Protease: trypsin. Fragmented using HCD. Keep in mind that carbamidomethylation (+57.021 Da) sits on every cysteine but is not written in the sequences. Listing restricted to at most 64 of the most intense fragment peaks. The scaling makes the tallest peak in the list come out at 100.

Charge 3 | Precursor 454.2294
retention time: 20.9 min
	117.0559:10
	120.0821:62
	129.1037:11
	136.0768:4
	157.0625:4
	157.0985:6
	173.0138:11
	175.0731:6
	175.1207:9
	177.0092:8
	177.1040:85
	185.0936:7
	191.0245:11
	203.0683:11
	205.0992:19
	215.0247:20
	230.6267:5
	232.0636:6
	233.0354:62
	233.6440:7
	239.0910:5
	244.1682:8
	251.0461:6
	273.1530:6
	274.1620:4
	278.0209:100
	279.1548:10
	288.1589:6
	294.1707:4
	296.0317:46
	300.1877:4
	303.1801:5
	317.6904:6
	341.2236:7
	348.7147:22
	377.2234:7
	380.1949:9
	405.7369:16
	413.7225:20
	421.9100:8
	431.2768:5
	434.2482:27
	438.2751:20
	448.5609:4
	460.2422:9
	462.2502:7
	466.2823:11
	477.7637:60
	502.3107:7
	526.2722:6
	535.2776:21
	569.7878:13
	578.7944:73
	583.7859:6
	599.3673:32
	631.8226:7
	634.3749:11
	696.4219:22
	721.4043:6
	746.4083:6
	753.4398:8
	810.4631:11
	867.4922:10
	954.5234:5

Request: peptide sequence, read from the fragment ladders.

The 3+ precursor at m/z 454.2294 corresponds to a neutral mass of 1359.666 Da.

y ladder as read from the C-terminus, with water plus a proton (19.018) as the base:
y1 175.1207: +156.1029 = R
y2 303.1801: +128.0594 = Q
y3 431.2768: +128.0967 = K
y4 502.3107: +71.0339 = A
y5 599.3673: +97.0566 = P
y6 696.4219: +97.0546 = P
y7 753.4398: +57.0179 = G
y8 810.4631: +57.0233 = G
y9 867.4922: +57.0291 = G
y10 954.5234: +87.0312 = S
Last y ion to whole peptide (MH+): 406.15 = unidentified residues

Reading, N- to C-terminus: (406.15 Da)SGGGPPAKQR (unresolved stretches are given as masses).

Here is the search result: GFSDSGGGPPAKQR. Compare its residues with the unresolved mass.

406.15 = GFSD (calculated 406.149)
Peptide mass: 1359.653 Da (calculated).

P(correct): 99%
Explained peaks: immonium F (120.0821), internal-SD-CO (175.0731), y1 (175.1207), a2 (177.1040), internal-SD (203.0683), b2 (205.0992), y5++ (300.1877), y2 (303.1801), y6++ (348.7147), y7++ (377.2234), y8++ (405.7369), y3 (431.2768), y9++ (434.2482), y10++ (477.7637), y4 (502.3107), y11-H2O++ (526.2722), y11++ (535.2776), y12-H2O++ (569.7878), y12++ (578.7944), y5 (599.3673), y6 (696.4219), y7 (753.4398), y8 (810.4631), y9 (867.4922), y10 (954.5234)